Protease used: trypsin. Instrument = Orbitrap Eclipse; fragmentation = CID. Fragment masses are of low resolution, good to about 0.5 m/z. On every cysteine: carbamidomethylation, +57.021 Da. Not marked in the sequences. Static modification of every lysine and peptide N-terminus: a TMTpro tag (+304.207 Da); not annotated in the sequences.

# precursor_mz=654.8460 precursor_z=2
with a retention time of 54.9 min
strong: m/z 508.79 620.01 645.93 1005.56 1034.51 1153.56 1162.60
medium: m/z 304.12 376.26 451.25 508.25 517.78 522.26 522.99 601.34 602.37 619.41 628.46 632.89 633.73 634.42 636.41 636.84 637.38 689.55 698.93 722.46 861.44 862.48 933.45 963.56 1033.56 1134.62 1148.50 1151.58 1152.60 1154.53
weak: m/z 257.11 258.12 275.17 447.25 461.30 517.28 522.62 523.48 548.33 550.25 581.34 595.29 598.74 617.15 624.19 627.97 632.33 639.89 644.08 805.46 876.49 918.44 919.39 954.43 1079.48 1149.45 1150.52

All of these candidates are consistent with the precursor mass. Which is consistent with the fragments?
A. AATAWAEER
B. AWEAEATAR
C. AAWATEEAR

Selected: A, AATAWAEER.

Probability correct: 99%
Ions assigned: 304.12 y2, 376.26 b1, 447.25 b2, 548.33 b3, 601.34 b4-H2O, 619.41 b4, 645.93 precursor-H2O++, 805.46 b5, 862.48 y7, 876.49 b6, 933.45 y8, 1005.56 b7, 1134.62 b8